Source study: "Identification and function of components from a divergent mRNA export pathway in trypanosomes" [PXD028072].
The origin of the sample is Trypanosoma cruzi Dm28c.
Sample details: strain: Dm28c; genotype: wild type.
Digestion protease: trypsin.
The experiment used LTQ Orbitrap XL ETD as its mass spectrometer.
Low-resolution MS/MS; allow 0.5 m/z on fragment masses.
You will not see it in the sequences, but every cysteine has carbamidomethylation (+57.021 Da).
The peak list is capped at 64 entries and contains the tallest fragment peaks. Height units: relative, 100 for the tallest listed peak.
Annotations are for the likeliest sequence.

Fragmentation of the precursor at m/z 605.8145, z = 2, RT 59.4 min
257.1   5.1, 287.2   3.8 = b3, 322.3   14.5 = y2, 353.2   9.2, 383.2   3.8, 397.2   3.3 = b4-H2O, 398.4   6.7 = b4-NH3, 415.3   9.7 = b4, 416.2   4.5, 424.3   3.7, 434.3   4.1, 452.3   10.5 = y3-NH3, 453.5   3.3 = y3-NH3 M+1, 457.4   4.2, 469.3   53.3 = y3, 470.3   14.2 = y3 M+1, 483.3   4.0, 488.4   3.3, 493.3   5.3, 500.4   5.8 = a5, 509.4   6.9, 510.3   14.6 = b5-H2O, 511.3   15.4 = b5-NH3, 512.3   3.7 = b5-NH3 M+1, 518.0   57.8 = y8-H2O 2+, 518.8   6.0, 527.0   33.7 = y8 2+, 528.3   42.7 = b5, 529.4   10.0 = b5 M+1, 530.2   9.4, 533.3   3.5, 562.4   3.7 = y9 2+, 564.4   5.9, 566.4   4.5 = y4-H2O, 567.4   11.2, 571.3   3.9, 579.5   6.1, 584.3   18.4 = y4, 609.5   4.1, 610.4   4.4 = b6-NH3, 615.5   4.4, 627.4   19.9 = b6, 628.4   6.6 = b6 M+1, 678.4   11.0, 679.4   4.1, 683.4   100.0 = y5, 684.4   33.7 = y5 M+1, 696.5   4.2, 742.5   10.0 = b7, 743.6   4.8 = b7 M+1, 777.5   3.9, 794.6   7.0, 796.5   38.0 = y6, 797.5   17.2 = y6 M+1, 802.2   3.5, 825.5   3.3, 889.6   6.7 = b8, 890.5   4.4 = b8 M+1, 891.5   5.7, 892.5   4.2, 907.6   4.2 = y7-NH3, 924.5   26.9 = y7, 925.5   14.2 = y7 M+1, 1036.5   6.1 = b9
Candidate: SAQQLVDFFR (prob. 0.99)
Formula: C55H83N15O16 | Calculated monoisotopic mass: 1209.6142 Da | Error: +0.2 ppm | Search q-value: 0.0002 | Protein: RNA-binding protein (TCDM_05647, V5BDL5) | Protein positions: 124-133 | Organism: Trypanosoma cruzi | Stretches of unproven order: none